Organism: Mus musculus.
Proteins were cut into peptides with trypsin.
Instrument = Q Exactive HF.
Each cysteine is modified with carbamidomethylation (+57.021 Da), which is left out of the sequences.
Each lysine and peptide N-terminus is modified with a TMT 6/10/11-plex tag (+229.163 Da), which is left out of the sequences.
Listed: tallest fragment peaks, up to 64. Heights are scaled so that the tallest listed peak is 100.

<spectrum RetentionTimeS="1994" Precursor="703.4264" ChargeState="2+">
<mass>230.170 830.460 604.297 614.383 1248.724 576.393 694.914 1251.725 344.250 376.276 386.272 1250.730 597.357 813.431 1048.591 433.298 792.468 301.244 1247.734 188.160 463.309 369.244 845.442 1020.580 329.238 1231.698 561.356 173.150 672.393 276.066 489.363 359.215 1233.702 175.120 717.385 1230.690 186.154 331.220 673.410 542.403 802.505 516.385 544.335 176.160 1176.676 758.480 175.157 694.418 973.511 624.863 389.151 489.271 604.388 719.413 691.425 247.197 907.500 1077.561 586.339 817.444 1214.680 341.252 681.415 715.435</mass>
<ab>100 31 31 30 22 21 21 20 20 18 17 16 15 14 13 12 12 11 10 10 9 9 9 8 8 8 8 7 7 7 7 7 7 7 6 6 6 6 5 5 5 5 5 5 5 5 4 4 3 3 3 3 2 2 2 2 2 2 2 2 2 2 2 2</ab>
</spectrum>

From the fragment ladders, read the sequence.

The precursor sits at m/z 703.4264 with charge 2+, so the neutral mass is 1404.838 Da.

The y series goes from the C-terminus, and its starting value is water plus a proton (19.018):
y1 376.276: +357.258 = K(+229.16)
y2 463.309: +87.033 = S
y3 576.393: +113.084 = L/I
y4 691.425: +115.032 = D
y5 792.468: +101.043 = T
y6 907.500: +115.032 = D
y7 1020.580: +113.080 = L/I
Gap from the last y ion to MH+: 385.27 = R with the terminal +229.16

b series read N-terminus first; origin at a proton (1.007):
b1 386.272: +385.265 = R with the terminal +229.16
b3 614.383: +228.111 = possibly D + L/I, or E + V, or M + P
b4 715.435: +101.052 = T
b5 830.460: +115.025 = D
MH+ minus water minus the last b ion: 557.37 = a gap, not read here

Peptide: RIDTDLSK | calculated mass: 1404.834 Da. The mass differences alone cannot distinguish L from I.

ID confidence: very high
Matched peaks:
mz,ion
376.28,y1
463.31,y2
576.39,y3
691.43,y4
792.47,y5
907.50,y6
1020.58,y7
386.27,b1
614.38,b3
715.44,b4
830.46,b5
673.41,y4-18
597.36,b3-17
813.43,b5-17
694.42,prec-18(2+)
694.91,prec-17(2+)
230.17,intact tag